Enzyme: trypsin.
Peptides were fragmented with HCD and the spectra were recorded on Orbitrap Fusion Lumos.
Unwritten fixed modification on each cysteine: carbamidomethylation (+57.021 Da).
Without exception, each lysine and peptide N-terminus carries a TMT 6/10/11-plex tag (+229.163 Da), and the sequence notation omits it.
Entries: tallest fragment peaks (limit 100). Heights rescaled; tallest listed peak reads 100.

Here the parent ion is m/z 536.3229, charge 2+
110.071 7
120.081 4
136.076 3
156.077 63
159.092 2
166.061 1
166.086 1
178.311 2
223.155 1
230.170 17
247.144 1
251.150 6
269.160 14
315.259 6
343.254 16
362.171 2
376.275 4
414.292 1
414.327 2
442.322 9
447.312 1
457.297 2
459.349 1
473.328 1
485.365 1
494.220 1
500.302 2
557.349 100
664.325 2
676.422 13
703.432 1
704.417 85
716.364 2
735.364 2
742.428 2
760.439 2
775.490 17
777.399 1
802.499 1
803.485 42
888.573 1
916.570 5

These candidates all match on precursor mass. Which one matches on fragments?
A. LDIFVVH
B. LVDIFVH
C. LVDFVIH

Best fit: C

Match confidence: high
Peaks accounted for: immonium H = 110.07, immonium F = 120.08, y1 = 156.08, tag ion = 230.17, internal FV = 247.14, y2-H2O = 251.15, y2 = 269.16, a1 = 315.26, b1 = 343.25, internal VDF = 362.17, a2 = 414.33, b2 = 442.32, b3 = 557.35, a4 = 676.42, b4 = 704.42, a5 = 775.49, b5 = 803.49, a6 = 888.57, b6 = 916.57